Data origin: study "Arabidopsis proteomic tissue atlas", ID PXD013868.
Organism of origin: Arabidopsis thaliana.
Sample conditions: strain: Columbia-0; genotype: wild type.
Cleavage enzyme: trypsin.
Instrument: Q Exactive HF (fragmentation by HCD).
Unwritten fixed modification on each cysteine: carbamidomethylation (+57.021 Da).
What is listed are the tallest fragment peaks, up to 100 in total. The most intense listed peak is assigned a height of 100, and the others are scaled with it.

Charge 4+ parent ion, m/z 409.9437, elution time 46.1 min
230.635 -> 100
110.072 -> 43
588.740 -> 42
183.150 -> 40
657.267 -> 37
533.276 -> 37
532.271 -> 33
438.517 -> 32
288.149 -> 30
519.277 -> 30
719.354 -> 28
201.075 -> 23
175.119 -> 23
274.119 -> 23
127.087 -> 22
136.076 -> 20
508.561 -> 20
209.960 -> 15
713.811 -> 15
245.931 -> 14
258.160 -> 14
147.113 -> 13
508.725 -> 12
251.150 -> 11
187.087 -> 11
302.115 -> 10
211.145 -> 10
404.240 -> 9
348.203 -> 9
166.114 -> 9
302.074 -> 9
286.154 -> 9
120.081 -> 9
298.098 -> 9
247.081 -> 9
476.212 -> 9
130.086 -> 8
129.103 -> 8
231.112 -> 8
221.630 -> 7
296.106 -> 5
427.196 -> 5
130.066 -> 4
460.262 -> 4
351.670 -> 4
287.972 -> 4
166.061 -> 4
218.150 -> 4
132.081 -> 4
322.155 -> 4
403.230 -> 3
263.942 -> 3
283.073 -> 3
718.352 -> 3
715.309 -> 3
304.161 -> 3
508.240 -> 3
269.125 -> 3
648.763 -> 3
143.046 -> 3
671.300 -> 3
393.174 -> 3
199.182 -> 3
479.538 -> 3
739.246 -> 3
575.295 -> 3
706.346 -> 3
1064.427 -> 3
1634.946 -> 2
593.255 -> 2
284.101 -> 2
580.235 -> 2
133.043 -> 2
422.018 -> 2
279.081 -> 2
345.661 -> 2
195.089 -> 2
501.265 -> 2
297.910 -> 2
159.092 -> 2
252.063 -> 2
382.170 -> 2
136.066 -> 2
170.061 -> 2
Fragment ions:
y1 +R: 175.119
y2++ +R: 166.114
y3 +E: 460.262
y3++: 230.635
y4 +D: 575.295
y4++: 288.149
y5++ +D: 345.661
y6++ +Y: 427.196
y7++ +Y: 508.725
y8++ +C: 588.740
y9++ +H: 657.267
y9+++: 438.517
y10++ +L: 713.811
y10+++: 476.212
y11+++ +P: 508.561
b2 +LP: 211.145
y3-H2O++: 221.630
y9-NH3++: 648.763
a2: 183.150
internal LH: 251.150
internal HC: 298.098
internal PLH: 348.203
internal PLHCY: 671.300
immonium H: 110.072
immonium C(cam): 133.043
immonium Y: 136.076
Peptide candidates:
* LPLHCYYDDERR | 0.99
Modifications: only the fixed ones
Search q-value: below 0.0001